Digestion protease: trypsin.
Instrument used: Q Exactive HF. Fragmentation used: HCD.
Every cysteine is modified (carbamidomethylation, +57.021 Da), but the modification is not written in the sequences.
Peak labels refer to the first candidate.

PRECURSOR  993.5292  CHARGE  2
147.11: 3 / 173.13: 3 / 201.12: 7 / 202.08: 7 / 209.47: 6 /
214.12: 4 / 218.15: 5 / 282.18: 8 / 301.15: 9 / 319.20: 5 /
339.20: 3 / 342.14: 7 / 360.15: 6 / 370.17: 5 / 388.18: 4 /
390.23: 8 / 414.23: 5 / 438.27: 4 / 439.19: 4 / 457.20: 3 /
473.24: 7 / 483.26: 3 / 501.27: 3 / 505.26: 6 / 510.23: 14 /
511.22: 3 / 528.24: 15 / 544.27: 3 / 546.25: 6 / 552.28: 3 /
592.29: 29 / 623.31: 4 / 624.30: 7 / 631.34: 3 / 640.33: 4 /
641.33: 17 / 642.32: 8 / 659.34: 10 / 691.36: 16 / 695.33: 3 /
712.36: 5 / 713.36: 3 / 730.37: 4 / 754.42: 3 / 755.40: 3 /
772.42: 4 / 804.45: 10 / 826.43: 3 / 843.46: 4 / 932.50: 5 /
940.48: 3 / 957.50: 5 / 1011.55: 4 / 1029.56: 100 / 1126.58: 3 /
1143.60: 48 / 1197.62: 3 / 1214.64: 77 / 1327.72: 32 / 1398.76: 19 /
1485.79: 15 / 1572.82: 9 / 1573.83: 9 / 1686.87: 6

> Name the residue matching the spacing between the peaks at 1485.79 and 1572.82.
Observed 87.03, residue mass 87.03, matched to serine (S).

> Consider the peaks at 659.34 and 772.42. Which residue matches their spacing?
The gap is 113.08, which matches leucine or isoleucine (L/I), residue mass 113.08.

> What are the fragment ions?
y1 (147.11), y2 (218.15), y3 (319.20), y4 (390.23), y5 (505.26), y6 (592.29), y7 (691.36), y8 (804.45), y9 (932.50), y10 (1029.56), y11 (1143.60), y12 (1214.64), y13 (1327.72), y14 (1398.76), y15 (1485.79), y16 (1572.82), y17 (1686.87), b2 (201.12), b4 (414.23), b5 (501.27), b7 (659.34), b8 (772.42), b9 (843.46), b10 (957.50), y10-H2O (1011.55), y12-NH3 (1197.62), b3-H2O (282.18), b5-H2O (483.26), b7-H2O (641.33), b9-NH3 (826.43), b10-NH3 (940.48), a2 (173.13), a7 (631.34), int NS (202.08), int VN (214.12), int SVN (301.15), int PQL (339.20), int NSSA (360.15), int SVNS (388.18), int PQLV (438.27), int PQLVSD (640.33), y16 isotope (1573.83)

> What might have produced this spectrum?
ISVNSSAIANPQLVSDATAK [confident, 99%]

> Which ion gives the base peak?
m/z 1029.56 is identified as y10, representing the last 10 residues (PQLVSDATAK), charge 1+.

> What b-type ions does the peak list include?
b2, b4, b5, b7, b8, b9 and b10.